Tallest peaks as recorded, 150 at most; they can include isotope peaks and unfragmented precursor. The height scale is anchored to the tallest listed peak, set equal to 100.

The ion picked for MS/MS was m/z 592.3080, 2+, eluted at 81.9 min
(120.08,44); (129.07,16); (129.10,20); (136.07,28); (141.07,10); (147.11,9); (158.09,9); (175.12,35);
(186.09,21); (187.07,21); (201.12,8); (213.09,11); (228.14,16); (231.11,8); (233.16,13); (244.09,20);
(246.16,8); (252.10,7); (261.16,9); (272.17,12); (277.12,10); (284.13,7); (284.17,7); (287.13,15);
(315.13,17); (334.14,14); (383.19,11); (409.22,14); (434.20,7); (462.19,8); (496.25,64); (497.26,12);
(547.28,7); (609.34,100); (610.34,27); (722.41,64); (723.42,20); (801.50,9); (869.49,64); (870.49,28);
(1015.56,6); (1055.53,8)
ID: AGGEFLLSYAR
Estimated probability: 0.99
Other contenders: nothing close
Elemental formula: C54H82N14O16
Monoisotopic mass: 1182.6033 Da
Precursor mass error: -1.6 ppm
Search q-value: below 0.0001
Protein: N-acylglucosamine 2-epimerase (Renbp, P51607)
Annotation: 120.08 F immonium, 129.07 b2, 136.07 Y immonium, 158.09 a3, 175.12 y1, 186.09 b3, 187.07 internal-GE, 201.12 internal-LS, 233.16 internal-FL-CO, 244.09 internal-GGE, 246.16 y2, 261.16 internal-FL, 287.13 a4, 315.13 b4, 334.14 internal-GEF, 409.22 y3, 434.20 a5, 462.19 b5, 496.25 y4, 497.26 y4 isotope, 609.34 y5, 610.34 y5 isotope, 722.41 y6, 869.49 y7, 870.49 y7 isotope, 1055.53 y9

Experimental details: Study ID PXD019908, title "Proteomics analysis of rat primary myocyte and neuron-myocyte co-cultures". The sample was taken from Rattus norvegicus. Enzyme used for proteolysis: trypsin. Tandem mass spectra were obtained on Q Exactive.